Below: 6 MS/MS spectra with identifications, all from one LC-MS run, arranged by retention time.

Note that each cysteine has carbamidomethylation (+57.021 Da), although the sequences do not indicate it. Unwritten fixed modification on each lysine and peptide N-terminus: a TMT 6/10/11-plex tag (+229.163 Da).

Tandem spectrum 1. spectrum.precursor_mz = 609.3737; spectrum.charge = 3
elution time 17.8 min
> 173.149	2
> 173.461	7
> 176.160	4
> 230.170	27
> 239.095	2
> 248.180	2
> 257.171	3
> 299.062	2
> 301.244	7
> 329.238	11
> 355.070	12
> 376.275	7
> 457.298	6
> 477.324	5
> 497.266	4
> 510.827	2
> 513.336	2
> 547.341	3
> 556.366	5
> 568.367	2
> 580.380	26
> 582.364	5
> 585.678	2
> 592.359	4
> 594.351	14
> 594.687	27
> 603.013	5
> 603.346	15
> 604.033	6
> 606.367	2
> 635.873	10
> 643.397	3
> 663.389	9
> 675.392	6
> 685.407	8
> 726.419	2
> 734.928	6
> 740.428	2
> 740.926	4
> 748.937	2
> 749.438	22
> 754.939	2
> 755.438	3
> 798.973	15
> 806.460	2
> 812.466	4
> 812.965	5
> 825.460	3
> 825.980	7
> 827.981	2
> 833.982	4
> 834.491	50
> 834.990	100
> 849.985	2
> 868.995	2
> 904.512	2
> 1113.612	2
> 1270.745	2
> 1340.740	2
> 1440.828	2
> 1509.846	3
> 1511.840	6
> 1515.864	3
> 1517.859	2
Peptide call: VQVSYKGETK
Posterior probability: 99%
Elemental formula: C74[13C]12H143N16[15N]3O23
Peaks accounted for:
- intact tag, 230.170
- a1, 301.244
- b1, 329.238
- y1, 376.275
- b2, 457.298
- y2, 477.324
- y5^2, 510.827
- b3, 556.366
- b6^2, 582.364
- y6^2, 592.359
- y3, 606.367
- y7^2, 635.873
- b4, 643.397
- y4, 663.389
- b8^2, 675.392
- y8^2, 685.407
- y9-H2O^2, 740.428
- y9-NH3^2, 740.926
- y9^2, 749.438
- b5, 806.460
- y7, 1270.745

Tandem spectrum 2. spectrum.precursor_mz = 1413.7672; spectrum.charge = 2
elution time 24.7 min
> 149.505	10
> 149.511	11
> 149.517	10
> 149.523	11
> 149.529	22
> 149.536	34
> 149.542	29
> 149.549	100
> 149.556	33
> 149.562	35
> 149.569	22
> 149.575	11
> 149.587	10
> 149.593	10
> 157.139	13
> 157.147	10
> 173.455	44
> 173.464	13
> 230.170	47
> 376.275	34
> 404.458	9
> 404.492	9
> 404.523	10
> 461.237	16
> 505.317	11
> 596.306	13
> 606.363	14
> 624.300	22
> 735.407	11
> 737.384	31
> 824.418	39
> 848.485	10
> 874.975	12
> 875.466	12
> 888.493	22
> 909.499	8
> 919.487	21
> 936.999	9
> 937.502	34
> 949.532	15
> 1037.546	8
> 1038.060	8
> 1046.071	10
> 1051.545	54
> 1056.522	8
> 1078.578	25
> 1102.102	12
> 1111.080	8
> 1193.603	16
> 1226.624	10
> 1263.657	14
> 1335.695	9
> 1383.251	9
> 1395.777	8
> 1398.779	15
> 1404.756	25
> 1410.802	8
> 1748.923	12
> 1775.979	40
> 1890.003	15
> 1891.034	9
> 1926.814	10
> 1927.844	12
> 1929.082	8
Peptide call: ACYLSINPQKDETLETEK
Posterior probability: 99%
Elemental formula: C115[13C]12H207N26[15N]3O40S
Peaks accounted for:
- intact tag, 230.170
- y1, 376.275
- b2, 461.237
- y2, 505.317
- a3, 596.306
- y3, 606.363
- b3, 624.300
- y4, 735.407
- b4, 737.384
- b5, 824.418
- y5, 848.485
- b11^2, 874.975
- y11^2, 888.493
- a6, 909.499
- b6-H2O, 919.487
- y12-NH3^2, 936.999
- b6, 937.502
- y6, 949.532
- b14-H2O^2, 1037.546
- b14-NH3^2, 1038.060
- b7, 1051.545
- y7, 1078.578
- y15^2, 1102.102
- b15^2, 1111.080
- y8, 1193.603
- y17^2, 1263.657
- p-H2O^2, 1404.756
- b11, 1748.923
- y11, 1775.979
- y12, 1890.003

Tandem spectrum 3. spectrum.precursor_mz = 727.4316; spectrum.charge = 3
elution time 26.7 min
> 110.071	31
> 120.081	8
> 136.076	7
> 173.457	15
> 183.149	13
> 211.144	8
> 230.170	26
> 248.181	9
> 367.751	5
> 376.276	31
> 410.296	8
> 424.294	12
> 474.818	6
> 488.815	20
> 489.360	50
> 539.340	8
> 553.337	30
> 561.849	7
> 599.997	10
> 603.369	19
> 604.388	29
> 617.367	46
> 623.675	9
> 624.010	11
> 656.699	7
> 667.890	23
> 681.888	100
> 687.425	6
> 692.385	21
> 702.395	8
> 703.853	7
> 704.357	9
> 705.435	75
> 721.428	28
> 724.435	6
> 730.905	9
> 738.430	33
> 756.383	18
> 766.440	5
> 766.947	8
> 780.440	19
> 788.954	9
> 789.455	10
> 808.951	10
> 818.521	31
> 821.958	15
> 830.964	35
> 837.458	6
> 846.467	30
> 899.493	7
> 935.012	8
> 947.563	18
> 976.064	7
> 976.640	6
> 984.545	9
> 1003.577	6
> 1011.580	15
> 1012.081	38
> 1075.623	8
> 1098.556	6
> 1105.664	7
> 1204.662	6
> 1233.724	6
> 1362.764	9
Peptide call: KFLEEQEITDLK
Posterior probability: 99%
Elemental formula: C91[13C]12H169N18[15N]3O29
Peaks accounted for:
- imm F, 120.081
- intact tag, 230.170
- b2^2, 367.751
- y1, 376.276
- b3^2, 424.294
- b4^2, 488.815
- y2, 489.360
- b5^2, 553.337
- y3, 604.388
- b6^2, 617.367
- b7^2, 681.888
- y4-H2O, 687.425
- y4, 705.435
- p-H2O^3, 721.428
- b8^2, 738.430
- b9-NH3^2, 780.440
- b9^2, 788.954
- b9^2 M+1, 789.455
- y5, 818.521
- b10-H2O^2, 837.458
- b10^2, 846.467
- y6, 947.563
- y7, 1075.623
- b5, 1105.664
- y8, 1204.662
- b6, 1233.724
- b7, 1362.764

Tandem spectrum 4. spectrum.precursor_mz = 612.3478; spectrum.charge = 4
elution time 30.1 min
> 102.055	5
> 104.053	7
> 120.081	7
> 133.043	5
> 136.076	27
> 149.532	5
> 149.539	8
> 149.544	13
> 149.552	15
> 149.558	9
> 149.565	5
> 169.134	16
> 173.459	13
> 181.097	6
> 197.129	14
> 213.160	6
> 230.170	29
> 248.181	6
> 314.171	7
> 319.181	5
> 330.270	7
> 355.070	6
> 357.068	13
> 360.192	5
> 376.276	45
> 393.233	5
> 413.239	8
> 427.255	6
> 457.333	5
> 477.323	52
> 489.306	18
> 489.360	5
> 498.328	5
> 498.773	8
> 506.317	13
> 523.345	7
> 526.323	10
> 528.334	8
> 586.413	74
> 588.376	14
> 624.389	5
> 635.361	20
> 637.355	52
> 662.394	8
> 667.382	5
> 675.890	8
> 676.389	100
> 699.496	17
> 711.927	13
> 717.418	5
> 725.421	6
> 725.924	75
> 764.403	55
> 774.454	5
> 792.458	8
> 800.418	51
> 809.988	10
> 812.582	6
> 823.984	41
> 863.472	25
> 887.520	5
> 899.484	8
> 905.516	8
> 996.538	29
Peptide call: YLEEVMKVPVYCTK
Posterior probability: 99%
Elemental formula: C104[13C]12H187N20[15N]3O29S2
Peaks accounted for:
- imm E, 102.055
- imm M, 104.053
- imm C(cam), 133.043
- imm Y, 136.076
- internal-VP-CO, 169.134
- internal-VP, 197.129
- intact tag, 230.170
- y3^2, 319.181
- internal-PVY, 360.192
- y1, 376.276
- b1, 393.233
- internal-KV, 457.333
- y2, 477.323
- internal-MK, 489.306
- y6^2, 498.773
- b2, 506.317
- internal-VMK, 588.376
- b3, 635.361
- y3, 637.355
- b7-H2O^2, 667.382
- b7^2, 676.389
- internal-EVMK, 717.418
- b8^2, 725.924
- b4, 764.403
- b9^2, 774.454
- y9^2, 792.458
- y4, 800.418
- b10^2, 823.984
- b5, 863.472
- y5, 899.484
- b11^2, 905.516
- y6, 996.538

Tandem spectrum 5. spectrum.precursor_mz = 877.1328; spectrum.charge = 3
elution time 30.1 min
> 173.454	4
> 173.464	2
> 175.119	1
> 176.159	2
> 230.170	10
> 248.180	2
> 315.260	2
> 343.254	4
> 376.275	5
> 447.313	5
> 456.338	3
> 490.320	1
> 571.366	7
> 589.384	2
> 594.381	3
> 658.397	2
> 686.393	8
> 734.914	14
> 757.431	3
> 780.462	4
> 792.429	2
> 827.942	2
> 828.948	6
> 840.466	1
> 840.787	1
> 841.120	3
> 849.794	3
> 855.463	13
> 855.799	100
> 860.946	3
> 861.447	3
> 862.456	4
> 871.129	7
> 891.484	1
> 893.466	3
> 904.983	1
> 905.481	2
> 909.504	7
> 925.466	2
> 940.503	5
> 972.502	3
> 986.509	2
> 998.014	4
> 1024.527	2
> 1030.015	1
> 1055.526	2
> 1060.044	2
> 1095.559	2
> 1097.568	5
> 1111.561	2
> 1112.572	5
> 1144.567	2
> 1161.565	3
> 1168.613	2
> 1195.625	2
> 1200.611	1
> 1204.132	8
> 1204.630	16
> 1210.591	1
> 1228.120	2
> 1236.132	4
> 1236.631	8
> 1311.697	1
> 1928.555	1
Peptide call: LLDDAM(ox)AADKSDEWFAK
Posterior probability: 99%
Elemental formula: C109[13C]12H188N23[15N]3O36S
Peaks accounted for:
- intact tag, 230.170
- a1, 315.260
- b1, 343.254
- y1, 376.275
- y2, 447.313
- b2, 456.338
- b3, 571.366
- y3, 594.381
- a4, 658.397
- b4, 686.393
- y8^2, 734.914
- b5, 757.431
- y4, 780.462
- y9^2, 792.429
- y10^2, 827.942
- b6-CH4SO, 840.466
- p-CH4SO^3, 855.799
- b12^2, 860.946
- b12^2 M+1, 861.447
- p-H2O^3, 871.129
- y5, 909.504
- b13^2, 925.466
- y13-CH4SO^2, 940.503
- y13^2, 972.502
- y14-CH4SO^2, 998.014
- y6, 1024.527
- y14^2, 1030.015
- b9-CH4SO, 1097.568
- y7, 1111.561
- b9, 1161.565

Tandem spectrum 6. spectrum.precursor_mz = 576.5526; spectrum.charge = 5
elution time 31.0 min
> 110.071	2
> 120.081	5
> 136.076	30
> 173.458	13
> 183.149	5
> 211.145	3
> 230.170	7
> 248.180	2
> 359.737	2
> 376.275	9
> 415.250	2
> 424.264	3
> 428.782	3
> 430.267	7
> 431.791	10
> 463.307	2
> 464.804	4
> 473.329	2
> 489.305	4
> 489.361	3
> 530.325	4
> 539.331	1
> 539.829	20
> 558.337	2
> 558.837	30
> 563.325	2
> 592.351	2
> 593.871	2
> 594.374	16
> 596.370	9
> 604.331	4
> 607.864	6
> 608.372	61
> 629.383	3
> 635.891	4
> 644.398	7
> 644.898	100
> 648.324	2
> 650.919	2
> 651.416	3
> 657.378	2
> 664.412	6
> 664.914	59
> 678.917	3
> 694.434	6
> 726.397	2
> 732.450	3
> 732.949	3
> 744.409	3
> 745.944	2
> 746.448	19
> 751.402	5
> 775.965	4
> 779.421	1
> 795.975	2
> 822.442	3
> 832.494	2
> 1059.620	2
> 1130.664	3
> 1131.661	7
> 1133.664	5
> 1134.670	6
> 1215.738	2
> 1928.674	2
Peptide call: MKPLMGVIYVPLTDKEK
Posterior probability: 99%
Elemental formula: C122[13C]16H232N24[15N]4O32S2
Peaks accounted for:
- imm Y, 136.076
- internal-PL-CO, 183.149
- internal-PL, 211.145
- intact tag, 230.170
- b2^2, 359.737
- y1, 376.275
- y7^3, 430.267
- y3^2, 431.791
- b4^2, 464.804
- y4^2, 489.305
- b5^2, 530.325
- y5^2, 539.829
- b6^2, 558.837
- y6^2, 596.370
- b7^2, 608.372
- y7-H2O^2, 635.891
- y7^2, 644.898
- b8^2, 664.914
- y8^2, 694.434
- b9^2, 746.448
- y9^2, 775.965
- b10^2, 795.975
- b7, 1215.738

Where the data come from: This one is from Homo sapiens. Proteolytic enzyme: trypsin. Instrument used: Orbitrap Fusion. Fragmentation used: HCD.